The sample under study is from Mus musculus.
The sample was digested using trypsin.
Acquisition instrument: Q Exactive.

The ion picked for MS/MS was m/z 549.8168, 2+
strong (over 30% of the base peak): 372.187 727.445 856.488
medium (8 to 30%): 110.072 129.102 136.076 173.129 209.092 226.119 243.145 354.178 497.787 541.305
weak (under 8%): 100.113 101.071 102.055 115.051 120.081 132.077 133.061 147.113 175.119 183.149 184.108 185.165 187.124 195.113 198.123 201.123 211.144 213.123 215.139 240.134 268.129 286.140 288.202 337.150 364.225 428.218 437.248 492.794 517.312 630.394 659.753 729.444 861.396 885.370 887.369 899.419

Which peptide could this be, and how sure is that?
{"NKEPLGATIR": 0.99}

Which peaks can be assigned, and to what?
727.45 y7, 372.19 b3, 856.49 y8, 243.15 b2, 226.12 b2-NH3, 354.18 b3-H2O, 541.31 precursor-NH3(2+), 175.12 y1, 517.31 y5, 492.79 y9(2+), 183.15 internal PL-CO, 364.23 y7(2+), 630.39 y6, 102.06 immonium E, 211.14 internal PL, 215.14 internal TI, 288.20 y2

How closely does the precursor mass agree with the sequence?
A theoretical m/z of 549.8169 puts the error at -0.2 ppm.